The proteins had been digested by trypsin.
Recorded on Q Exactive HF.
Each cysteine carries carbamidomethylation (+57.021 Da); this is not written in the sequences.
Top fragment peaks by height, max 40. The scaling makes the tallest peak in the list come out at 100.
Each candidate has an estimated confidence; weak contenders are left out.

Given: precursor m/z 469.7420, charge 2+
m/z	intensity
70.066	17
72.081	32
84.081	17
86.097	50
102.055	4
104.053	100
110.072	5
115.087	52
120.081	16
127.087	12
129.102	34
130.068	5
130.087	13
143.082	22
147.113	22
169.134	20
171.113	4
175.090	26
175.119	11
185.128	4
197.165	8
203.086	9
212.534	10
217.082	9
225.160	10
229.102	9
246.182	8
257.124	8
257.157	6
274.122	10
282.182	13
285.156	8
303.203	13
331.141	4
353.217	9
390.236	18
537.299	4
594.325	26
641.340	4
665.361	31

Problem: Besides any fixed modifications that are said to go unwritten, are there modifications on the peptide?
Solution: No reportable modification.

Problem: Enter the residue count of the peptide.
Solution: Peptide length = 10 residues.

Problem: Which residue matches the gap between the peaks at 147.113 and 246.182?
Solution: The gap is 99.069, which matches valine (V), residue mass 99.068.

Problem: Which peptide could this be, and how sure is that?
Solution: AAMAGFSGVK
Chance of being right: 99%

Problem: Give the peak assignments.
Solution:
mz,ion
147.113,y_1 +K
246.182,y_2 +V
303.203,y_3 +G
390.236,y_4 +S
537.299,y_5 +F
594.325,y_6 +G
665.361,y_7 +A
143.082,b_2 +AA
274.122,b_3 +M
129.102,y_1-H2O
130.087,y_1-NH3
115.087,a_2
175.090,AM-CO internal
203.086,AM internal
331.141,AMAG internal
72.081,V immonium
84.081,K-NH3 immonium
104.053,M immonium
120.081,F immonium